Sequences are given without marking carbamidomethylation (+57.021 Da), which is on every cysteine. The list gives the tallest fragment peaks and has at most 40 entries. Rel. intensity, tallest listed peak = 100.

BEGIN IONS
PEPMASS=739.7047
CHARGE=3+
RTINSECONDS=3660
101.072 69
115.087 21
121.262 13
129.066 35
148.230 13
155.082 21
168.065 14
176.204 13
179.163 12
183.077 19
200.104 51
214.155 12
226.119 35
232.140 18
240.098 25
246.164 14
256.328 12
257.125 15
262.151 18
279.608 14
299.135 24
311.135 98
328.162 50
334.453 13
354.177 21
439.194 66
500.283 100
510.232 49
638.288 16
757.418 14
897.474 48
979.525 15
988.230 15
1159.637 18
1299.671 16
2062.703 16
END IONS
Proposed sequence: [Gln->pyro-Glu]-QAQQAQIQAQNQPSNVPQQK
Confidence: very likely
PTMs: cyclisation to pyroglutamate on the N-terminus; Chemical formula: C92H149N31O33; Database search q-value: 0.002; Taxon: Brugia malayi; Neutral mass: 2216.092 Da; Order taken from the database: Q1-A2, I7-Q12, P13-V16, P17-K20
Labelled peaks: {"Imm-Q": 101.072, "a2+": 155.082, "b2+": 183.077, "internal-AQ": 200.104, "internal-QP": 226.119, "internal-QQ": 257.125, "internal-PSN": 299.135, "b3+": 311.135, "internal-AQQ": 328.162, "internal-PQQ": 354.177, "b4+": 439.194, "y4+": 500.283, "b5+": 510.232, "b6+": 638.288, "y8+": 897.474}

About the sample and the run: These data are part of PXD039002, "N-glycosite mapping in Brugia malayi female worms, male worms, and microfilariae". The specimen is from Brugia malayi. Experimental condition: material: whole worms; time: adult male; treatment: PNGase F deglycosylation in 18O water; extract: total tryptic peptides (no enrichment). Protease for the digest: trypsin. Measurements were performed with Q Exactive as the instrument.